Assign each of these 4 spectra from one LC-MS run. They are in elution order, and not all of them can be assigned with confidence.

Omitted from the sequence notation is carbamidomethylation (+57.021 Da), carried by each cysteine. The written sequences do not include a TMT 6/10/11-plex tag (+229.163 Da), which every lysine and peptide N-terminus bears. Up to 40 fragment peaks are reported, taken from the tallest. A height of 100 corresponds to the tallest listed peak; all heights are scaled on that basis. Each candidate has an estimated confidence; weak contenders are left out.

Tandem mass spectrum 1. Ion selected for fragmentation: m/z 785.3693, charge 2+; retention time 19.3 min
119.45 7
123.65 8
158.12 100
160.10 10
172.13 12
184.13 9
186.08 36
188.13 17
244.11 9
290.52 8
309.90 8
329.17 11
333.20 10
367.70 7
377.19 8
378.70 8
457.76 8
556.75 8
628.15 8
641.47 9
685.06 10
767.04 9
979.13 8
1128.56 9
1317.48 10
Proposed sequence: no peptide assigned

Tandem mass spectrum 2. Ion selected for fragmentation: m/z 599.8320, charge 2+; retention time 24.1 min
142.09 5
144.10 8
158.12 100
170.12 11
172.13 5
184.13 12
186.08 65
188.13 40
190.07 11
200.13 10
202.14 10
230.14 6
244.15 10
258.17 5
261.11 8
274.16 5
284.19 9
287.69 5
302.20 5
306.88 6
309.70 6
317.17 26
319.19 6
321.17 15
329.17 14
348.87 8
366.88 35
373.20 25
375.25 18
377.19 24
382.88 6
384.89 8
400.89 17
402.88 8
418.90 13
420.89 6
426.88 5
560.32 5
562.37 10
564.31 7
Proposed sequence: unidentified

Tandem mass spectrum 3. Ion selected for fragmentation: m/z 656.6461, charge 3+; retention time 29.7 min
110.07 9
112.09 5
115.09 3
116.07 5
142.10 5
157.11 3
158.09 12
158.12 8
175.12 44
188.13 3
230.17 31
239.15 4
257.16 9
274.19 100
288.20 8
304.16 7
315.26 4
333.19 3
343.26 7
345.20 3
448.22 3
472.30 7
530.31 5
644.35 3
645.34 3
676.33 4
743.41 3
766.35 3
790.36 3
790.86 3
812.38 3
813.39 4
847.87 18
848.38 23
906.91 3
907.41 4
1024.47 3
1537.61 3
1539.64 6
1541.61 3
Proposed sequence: unassigned

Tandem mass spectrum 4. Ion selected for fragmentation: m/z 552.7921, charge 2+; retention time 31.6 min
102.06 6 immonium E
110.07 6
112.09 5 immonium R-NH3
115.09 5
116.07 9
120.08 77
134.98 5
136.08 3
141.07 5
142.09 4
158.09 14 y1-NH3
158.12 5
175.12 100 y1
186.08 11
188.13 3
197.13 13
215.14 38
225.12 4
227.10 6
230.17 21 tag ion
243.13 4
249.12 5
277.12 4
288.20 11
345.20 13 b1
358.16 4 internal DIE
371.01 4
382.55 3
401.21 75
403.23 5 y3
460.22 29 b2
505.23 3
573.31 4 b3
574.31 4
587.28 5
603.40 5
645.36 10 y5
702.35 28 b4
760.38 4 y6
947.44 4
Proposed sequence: DDIELDR 60%

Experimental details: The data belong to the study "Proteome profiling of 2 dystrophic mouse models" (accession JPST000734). The sample was taken from Mus musculus. Conditions of this sample: strain: C57BL/6 background; material: tibialis anterior muscle; health: mixed: healthy and Duchenne muscular dystrophy models; time: 80 weeks of age; multiplexed genotypes: wild type, mdx, mdx52 (3 mice each); fraction: IEF fraction 03. The proteins underwent trypsin digestion. Instrument: Q Exactive; fragmentation: HCD.